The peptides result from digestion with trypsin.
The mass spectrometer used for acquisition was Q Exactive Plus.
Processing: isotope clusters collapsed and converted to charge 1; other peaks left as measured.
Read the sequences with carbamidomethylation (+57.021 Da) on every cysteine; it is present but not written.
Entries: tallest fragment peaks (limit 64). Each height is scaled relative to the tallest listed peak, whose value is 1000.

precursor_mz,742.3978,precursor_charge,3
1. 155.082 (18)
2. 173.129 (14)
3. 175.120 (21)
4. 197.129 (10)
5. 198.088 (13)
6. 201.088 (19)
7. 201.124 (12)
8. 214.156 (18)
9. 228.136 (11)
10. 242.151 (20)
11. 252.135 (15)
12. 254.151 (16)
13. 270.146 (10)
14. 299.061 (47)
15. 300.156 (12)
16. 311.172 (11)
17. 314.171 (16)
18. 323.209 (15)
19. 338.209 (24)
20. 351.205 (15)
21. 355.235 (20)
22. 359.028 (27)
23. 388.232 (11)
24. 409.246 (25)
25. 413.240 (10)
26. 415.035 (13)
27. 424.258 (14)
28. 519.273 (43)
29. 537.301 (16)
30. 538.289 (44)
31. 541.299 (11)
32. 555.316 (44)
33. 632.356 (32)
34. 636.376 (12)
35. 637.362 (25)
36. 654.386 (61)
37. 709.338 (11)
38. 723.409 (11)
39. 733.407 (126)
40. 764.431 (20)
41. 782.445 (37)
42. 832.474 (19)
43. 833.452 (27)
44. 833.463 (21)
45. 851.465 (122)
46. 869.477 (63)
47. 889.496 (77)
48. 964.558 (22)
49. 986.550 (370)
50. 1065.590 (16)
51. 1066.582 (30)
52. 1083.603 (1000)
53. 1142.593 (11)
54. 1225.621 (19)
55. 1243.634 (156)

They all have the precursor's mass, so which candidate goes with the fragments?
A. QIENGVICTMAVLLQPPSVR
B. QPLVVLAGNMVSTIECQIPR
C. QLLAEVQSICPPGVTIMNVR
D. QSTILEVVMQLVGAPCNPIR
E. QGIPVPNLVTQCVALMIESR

C, which is QLLAEVQSICPPGVTIMNVR.

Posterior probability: 99%
Annotated peaks:
y1 175.120
y3 388.232
y4 519.273
y5 632.356
y6 733.407
y7 832.474
y8 889.496
y9 986.550
y10 1083.603
y11 1243.634
b2 242.151
b3 355.235
b5 555.316
b6 654.386
b7 782.445
b8 869.477
b10 1142.593
y10-18 1065.590
y10-17 1066.582
y11-18 1225.621
b3-17 338.209
b4-17 409.246
b5-18 537.301
b5-17 538.289
b6-18 636.376
b6-17 637.362
b7-18 764.431
b8-18 851.465
b9-18 964.558
a2 214.156
int. PG 155.082
int. SI-28 173.129
int. AE 201.088
int. SI 201.124
int. VQ 228.136
int. PPG 252.135
int. PGV 254.151
int. AEV 300.156
int. LAE 314.171
int. PPGV 351.205
int. LAEV 413.240